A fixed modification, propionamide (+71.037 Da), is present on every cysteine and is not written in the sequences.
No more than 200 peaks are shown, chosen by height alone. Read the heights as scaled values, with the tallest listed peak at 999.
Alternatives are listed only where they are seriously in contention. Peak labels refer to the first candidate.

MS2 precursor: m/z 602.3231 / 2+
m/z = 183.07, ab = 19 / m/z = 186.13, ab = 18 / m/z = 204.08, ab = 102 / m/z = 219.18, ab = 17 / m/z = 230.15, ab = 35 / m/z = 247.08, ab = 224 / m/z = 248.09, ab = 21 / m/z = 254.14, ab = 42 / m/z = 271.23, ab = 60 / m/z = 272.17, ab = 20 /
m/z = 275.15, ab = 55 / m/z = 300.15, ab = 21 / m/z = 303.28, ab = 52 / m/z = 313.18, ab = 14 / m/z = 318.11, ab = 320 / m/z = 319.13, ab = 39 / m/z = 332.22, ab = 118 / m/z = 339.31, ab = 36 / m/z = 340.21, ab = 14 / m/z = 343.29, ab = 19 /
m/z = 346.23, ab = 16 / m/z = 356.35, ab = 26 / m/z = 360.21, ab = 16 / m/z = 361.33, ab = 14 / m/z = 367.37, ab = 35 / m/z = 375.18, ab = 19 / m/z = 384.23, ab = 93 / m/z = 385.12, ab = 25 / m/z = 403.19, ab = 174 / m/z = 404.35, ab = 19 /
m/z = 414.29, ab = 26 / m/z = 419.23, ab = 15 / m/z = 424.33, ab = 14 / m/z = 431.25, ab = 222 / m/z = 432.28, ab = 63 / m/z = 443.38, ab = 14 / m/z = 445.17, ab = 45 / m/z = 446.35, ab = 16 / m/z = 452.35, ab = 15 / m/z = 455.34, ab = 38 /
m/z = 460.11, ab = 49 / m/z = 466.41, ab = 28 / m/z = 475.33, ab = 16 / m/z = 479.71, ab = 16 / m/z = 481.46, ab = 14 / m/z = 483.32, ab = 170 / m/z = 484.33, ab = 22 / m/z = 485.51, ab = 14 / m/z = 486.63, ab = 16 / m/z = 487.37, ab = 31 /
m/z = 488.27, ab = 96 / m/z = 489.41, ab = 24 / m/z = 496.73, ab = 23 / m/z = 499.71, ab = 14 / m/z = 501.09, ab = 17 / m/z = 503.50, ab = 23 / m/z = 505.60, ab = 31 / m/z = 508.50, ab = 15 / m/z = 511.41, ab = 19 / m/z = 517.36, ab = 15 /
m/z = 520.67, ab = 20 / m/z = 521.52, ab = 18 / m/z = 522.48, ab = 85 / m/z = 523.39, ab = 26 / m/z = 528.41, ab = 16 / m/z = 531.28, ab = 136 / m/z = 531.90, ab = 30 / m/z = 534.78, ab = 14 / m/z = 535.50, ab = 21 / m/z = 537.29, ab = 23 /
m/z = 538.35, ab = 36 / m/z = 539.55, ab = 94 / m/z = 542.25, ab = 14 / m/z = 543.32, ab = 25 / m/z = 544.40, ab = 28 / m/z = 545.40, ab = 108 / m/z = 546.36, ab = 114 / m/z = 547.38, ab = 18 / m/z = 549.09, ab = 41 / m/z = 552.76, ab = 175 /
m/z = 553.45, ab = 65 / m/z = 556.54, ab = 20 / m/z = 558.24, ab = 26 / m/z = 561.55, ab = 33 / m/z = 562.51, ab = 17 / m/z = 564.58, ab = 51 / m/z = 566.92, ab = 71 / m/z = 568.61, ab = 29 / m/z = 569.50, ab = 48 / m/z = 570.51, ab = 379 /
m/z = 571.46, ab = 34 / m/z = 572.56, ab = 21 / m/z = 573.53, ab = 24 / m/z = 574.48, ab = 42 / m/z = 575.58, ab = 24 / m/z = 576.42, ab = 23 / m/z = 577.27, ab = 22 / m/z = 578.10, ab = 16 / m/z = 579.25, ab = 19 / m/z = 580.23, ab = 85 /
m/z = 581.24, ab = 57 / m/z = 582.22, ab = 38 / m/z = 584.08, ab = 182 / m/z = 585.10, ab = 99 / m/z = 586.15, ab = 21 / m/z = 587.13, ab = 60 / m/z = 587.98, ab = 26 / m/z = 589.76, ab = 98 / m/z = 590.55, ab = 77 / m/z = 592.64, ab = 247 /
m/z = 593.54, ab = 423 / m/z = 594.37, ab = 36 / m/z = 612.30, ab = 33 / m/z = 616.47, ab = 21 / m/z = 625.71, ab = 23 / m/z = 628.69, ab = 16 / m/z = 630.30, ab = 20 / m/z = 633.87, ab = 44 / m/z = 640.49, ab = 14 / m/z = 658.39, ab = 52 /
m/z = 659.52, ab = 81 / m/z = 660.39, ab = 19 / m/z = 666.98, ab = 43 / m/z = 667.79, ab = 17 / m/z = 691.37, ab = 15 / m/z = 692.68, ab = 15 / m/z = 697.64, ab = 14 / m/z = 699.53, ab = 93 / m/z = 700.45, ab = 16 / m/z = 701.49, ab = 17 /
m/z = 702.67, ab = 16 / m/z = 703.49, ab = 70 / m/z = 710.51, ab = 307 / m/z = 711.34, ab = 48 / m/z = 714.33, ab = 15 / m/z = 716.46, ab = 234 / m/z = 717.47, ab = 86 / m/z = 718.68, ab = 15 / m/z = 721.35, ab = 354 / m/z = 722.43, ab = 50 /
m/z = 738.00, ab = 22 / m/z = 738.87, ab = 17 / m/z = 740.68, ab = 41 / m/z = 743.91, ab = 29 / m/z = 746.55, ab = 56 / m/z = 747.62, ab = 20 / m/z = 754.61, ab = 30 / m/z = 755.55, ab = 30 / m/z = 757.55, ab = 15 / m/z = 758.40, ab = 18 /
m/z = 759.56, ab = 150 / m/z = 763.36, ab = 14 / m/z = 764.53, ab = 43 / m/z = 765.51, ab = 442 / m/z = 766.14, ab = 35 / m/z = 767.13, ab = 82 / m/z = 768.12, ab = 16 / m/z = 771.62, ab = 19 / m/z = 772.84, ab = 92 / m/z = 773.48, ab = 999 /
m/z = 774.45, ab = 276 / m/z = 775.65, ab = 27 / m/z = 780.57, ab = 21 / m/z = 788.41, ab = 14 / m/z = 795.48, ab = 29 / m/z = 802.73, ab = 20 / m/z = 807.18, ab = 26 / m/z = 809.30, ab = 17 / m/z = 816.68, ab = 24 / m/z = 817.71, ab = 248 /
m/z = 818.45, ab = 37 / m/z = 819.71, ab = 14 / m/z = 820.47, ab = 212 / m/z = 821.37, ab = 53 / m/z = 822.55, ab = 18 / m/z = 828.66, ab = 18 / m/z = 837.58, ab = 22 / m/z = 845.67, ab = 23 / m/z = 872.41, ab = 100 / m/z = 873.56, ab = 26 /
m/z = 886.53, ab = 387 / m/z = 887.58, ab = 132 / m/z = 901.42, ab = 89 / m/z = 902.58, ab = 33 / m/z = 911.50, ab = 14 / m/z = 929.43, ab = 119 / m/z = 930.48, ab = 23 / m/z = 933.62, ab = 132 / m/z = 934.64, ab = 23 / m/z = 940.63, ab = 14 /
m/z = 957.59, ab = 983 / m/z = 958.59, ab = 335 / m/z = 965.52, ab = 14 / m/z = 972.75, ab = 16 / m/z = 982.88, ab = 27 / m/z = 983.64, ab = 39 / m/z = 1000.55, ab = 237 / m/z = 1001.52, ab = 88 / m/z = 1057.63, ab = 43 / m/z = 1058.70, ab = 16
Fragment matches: [(204.08, "y2"), (247.08, "b2"), (300.15, "b3-18"), (303.28, "y3"), (318.11, "b3"), (403.19, "a4"), (431.25, "b4"), (432.28, "y4"), (488.27, "b5"), (489.41, "b5 M+1"), (545.40, "b6"), (546.36, "y5"), (547.38, "y5 M+1"), (552.76, "y11^2"), (593.54, "p-18^2"), (658.39, "b7"), (659.52, "y6"), (660.39, "y6 M+1"), (716.46, "y7"), (717.47, "y7 M+1"), (773.48, "y8"), (774.45, "y8 M+1"), (886.53, "y9"), (887.58, "y9 M+1"), (901.42, "b9"), (902.58, "b9 M+1"), (957.59, "y10"), (958.59, "y10 M+1"), (1000.55, "b10"), (1001.52, "b10 M+1"), (1057.63, "b11"), (1058.70, "b11 M+1")]
Peptide matches: {"VM(ox)ALGGLNEVGK": "99%"}
Elemental formula: C51H90N14O17S; Mass error: -1.0 ppm; Intensity explained: 44%; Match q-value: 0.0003; Organism: Clostridioides difficile; Measured neutral mass: 1202.632 Da; Residues the ladder does not order: none

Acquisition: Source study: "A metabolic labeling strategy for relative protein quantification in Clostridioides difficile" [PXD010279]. Sample species: Clostridioides difficile 630. Sample conditions: strain: 630Δerm; material: cells; extract: cytosolic protein fraction; medium: brain heart infusion (BHI) complex medium; time: late exponential phase; internal standard: 15N-labelled cells grown on 15N-CDCM. Digested with trypsin. Data were collected with CID fragmentation on LTQ Orbitrap Velos. The fragment scans are low resolution (about ±0.5 m/z).